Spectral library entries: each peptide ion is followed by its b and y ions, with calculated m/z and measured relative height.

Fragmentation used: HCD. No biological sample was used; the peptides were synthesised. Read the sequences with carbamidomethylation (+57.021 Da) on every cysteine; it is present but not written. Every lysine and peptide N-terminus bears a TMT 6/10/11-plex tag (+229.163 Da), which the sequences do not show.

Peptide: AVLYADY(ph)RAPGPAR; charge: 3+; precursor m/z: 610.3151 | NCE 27
175.119 4 [y1]
343.209 1 [y3]
400.230 1 [y4]
400.276 2 [b2]
484.229 100 [y8^2]
497.283 7 [y5]
513.360 2 [b3]
541.743 2 [y9^2]
568.320 3 [y6]
631.313 6 [b8^2]
666.831 8 [b9^2]
676.423 2 [b4]
715.358 2 [b10^2]
743.868 7 [b11^2]
764.869 2 [y13^2]
827.913 4 [b13^2]
862.487 34 [b6]

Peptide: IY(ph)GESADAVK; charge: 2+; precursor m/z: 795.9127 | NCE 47
343.254 88 [b1]
376.276 100 [y1]
475.344 22 [y2]
546.381 46 [y3]
586.284 22 [b2]
643.305 10 [b3]
661.408 6 [y4]
732.445 3 [y5]
772.348 12 [b4]
819.477 3 [y6]
859.380 6 [b5]
930.417 2 [b6]
1005.541 2 [y8]
1045.444 18 [b7]
1116.481 3 [b8]

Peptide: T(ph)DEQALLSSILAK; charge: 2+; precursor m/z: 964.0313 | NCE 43
376.276 100 [y1]
411.184 11 [b1]
447.313 76 [y2]
526.211 17 [b2]
560.397 61 [y3]
655.254 8 [b3]
673.481 20 [y4]
760.513 24 [y5]
783.312 13 [b4]
847.545 25 [y6]
854.349 16 [b5]
960.629 20 [y7]
967.434 11 [b6]
1073.713 7 [y8]

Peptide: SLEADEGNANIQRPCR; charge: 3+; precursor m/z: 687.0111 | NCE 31
175.119 13 [y1]
317.202 7 [b1]
430.286 6 [b2]
432.202 17 [y3]
472.248 2 [y7^2]
507.767 5 [y8^2]
593.299 33 [y10^2]
630.366 6 [b4]
657.820 100 [y11^2]
715.334 3 [y12^2]
716.362 2 [y5]
745.393 54 [b5]
750.852 18 [y13^2]
814.416 16 [b13^2]
815.374 6 [y14^2]
829.446 2 [y6]
871.916 12 [y15^2]
874.436 16 [b6]
931.457 8 [b7]
942.957 18 [b15^2]
1045.500 7 [b8]
1116.537 4 [b9]
1230.580 4 [b10]
1471.723 2 [b12]

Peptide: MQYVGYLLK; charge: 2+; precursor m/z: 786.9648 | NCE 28
361.211 76 [b1]
376.276 100 [y1]
489.269 55 [b2]
489.360 53 [y2]
602.444 38 [y3]
652.333 61 [b3]
751.401 88 [b4]
765.507 21 [y4]
808.422 20 [b5]
822.529 98 [y5]
921.597 34 [y6]
971.486 24 [b6]
1197.654 24 [b8]
1212.719 24 [y8]

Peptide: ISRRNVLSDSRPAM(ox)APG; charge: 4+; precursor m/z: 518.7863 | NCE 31
173.092 83 [y2]
244.129 7 [y3]
424.252 4 [b9^3]
453.263 1 [b10^3]
505.297 4 [b11^3]
561.327 4 [b13^3]
610.339 47 [b14^3]
634.018 100 [b15^3]
635.875 16 [b9^2]

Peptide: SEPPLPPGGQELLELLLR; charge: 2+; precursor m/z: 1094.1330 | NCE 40
175.119 22 [y1]
288.203 6 [y2]
317.202 43 [b1]
401.287 4 [y3]
446.245 100 [b2]
514.371 22 [y4]
543.298 42 [b3]
640.350 10 [b4]
643.414 5 [y5]
669.393 8 [y12^2]
717.919 31 [y13^2]
753.434 43 [b5]
756.498 8 [y6]
850.487 2 [b6]
869.582 18 [y7]
871.514 6 [y16^2]
998.624 4 [y8]
1004.561 2 [b8]
1126.683 3 [y9]
1183.704 7 [y10]
1240.726 22 [y11]
1318.684 2 [b11]
1337.779 32 [y12]
1434.832 82 [y13]
1547.916 9 [y14]
1644.968 21 [y15]
1742.021 45 [y16]

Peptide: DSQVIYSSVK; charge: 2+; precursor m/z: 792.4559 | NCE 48
345.197 52 [b1]
376.276 33 [y1]
432.229 43 [b2]
475.344 8 [y2]
560.288 100 [b3]
562.376 6 [y3]
649.408 7 [y4]
659.356 42 [b4]
772.440 13 [b5]
812.472 5 [y5]
925.556 2 [y6]
935.504 3 [b6]
1022.536 1 [b7]

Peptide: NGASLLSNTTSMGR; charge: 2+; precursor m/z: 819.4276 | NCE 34
175.119 56 [y1]
232.140 18 [y2]
344.213 100 [b1]
363.181 17 [y3]
401.235 52 [b2]
450.213 29 [y4]
472.272 86 [b3]
551.261 22 [y5]
559.304 69 [b4]
652.308 18 [y6]
672.388 94 [b5]
766.351 20 [y7]
785.472 99 [b6]
853.383 76 [y8]
872.504 41 [b7]
966.467 47 [y9]
986.547 29 [b8]
1079.551 24 [y10]
1087.594 21 [b9]
1166.583 54 [y11]
1188.642 14 [b10]
1237.620 18 [y12]
1275.674 11 [b11]
1294.642 66 [y13]

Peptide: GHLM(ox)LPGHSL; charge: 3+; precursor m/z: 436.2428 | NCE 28
110.071 100 [H immonium]
132.102 10 [y1]
212.629 9 [b2^2]
219.134 27 [y2]
255.637 4 [y5^2]
269.171 40 [b3^2]
287.192 7 [b1]
342.689 95 [b4^2]
356.193 9 [y3]
399.231 38 [b5^2]
413.214 4 [y4]
424.251 91 [b2]
476.268 43 [b7^2]
510.267 43 [y5]
537.335 16 [b3]
544.797 6 [b8^2]
623.351 12 [y6]
684.370 11 [b4]
797.454 11 [b5]
951.528 4 [b7]

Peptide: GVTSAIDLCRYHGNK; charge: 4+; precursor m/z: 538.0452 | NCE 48
287.192 62 [b1]
342.703 9 [y4^2]
376.276 69 [y1]
386.260 79 [b2]
424.235 4 [y5^2]
487.308 62 [b3]
490.319 19 [y2]
502.285 6 [y6^2]
547.340 60 [y3]
574.340 100 [b4]
582.301 11 [y7^2]
638.843 21 [y8^2]
645.377 39 [b5]
684.399 15 [y4]
696.356 15 [y9^2]
847.462 9 [y5]
873.488 6 [b7]

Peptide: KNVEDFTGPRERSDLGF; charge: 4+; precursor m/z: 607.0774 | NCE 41
166.086 75 [y1]
223.108 24 [y2]
294.218 12 [b1^2]
351.239 35 [b2^2]
400.773 20 [b3^2]
465.295 19 [b4^2]
522.808 100 [b5^2]
534.972 1 [b10^3]
567.289 2 [y10^2]
587.428 2 [b1]
596.342 7 [b6^2]
617.812 8 [y11^2]
646.866 3 [b7^2]
675.377 3 [b8^2]
691.347 7 [y12^2]
694.352 3 [y6]
701.471 1 [b2]
748.860 1 [y13^2]
823.394 3 [y7]
1044.609 2 [b5]

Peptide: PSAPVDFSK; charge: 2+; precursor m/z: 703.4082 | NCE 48
327.223 4 [b1]
376.276 36 [y1]
414.255 100 [b2]
463.308 25 [y2]
485.292 39 [b3]
582.345 5 [b4]
610.376 30 [y3]
681.413 4 [b5]
725.403 10 [y4]
796.440 15 [b6]
824.472 3 [y5]
921.524 10 [y6]
992.561 2 [y7]